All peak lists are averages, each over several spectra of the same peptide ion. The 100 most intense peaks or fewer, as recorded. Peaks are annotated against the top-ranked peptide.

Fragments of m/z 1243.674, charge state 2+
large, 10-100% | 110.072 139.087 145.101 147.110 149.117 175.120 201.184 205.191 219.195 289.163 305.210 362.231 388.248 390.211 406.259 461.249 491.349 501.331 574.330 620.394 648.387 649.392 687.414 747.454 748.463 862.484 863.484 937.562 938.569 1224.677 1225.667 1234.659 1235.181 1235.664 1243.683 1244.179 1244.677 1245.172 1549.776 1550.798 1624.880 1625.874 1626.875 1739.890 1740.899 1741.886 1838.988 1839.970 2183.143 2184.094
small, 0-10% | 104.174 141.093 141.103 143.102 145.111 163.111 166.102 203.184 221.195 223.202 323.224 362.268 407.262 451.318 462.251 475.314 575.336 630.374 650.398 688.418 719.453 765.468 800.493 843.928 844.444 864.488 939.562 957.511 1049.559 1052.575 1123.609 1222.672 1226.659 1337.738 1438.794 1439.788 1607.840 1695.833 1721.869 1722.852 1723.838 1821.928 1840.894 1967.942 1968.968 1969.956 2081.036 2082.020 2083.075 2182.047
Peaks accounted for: 110.072 is Imm-H | 175.120 is y1 | 289.163 is y3 | 305.210 is cleaved tag | 390.211 is y4 | 406.259 is b1 | 407.262 is b1 M+1 | 461.249 is y5 | 462.251 is y5 M+1 | 491.349 is a2 | 501.331 is b2-H2O | 574.330 is y6 | 575.336 is y6 M+1 | 620.394 is a3 | 630.374 is b3-H2O | 648.387 is b3 | 649.392 is b3 M+1 | 650.398 is b3 M+2 | 687.414 is y7 | 688.418 is y7 M+1 | 719.453 is a4 | 747.454 is b4 | 748.463 is b4 M+1 | 800.493 is y8 | 843.928 is b13++ | 844.444 is b5-H2O | 862.484 is b5 | 863.484 is b5 M+1 | 864.488 is b5 M+2 | 937.562 is y9 | 938.569 is y9 M+1 | 939.562 is y9 M+2 | 1052.575 is y10 | 1123.609 is y11 | 1224.677 is y12 | 1225.667 is y12 M+1 | 1226.659 is y12 M+2 | 1234.659 is prec-H2O++ | 1235.181 is prec-NH3++ | 1235.664 is prec-NH3++ M+1 | 1243.683 is prec++ | 1244.179 is prec++ M+1 | 1244.677 is prec++ M+2 | 1245.172 is prec++ M+3 | 1337.738 is y13 | 1438.794 is y14 | 1439.788 is y14 M+1 | 1549.776 is b12 | 1550.798 is y15-NH3 | 1607.840 is y16-NH3 | 1624.880 is y16 | 1625.874 is y16 M+1 | 1626.875 is y16 M+2 | 1721.869 is y17-H2O | 1722.852 is y17-NH3 | 1723.838 is y17-NH3 M+1 | 1739.890 is y17 | 1740.899 is y17 M+1 | 1741.886 is y17 M+2 | 1821.928 is y18-NH3 | 1838.988 is y18 | 1839.970 is y18 M+1 | 1967.942 is y19 | 1968.968 is y19 M+1 | 1969.956 is y19 M+2 | 2081.036 is y20 | 2082.020 is y20 M+1
Likeliest peptide: (itraq8)-TLEVN(deam)GETITADHILIATGGR - confident
Modified residues: an iTRAQ 8-plex tag on the N-terminus and deamidation on N5
Explained intensity: 82%
Bond coverage: 18 of 20
Species: Escherichia coli

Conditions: Sample origin: Escherichia coli. Frag. method: HCD.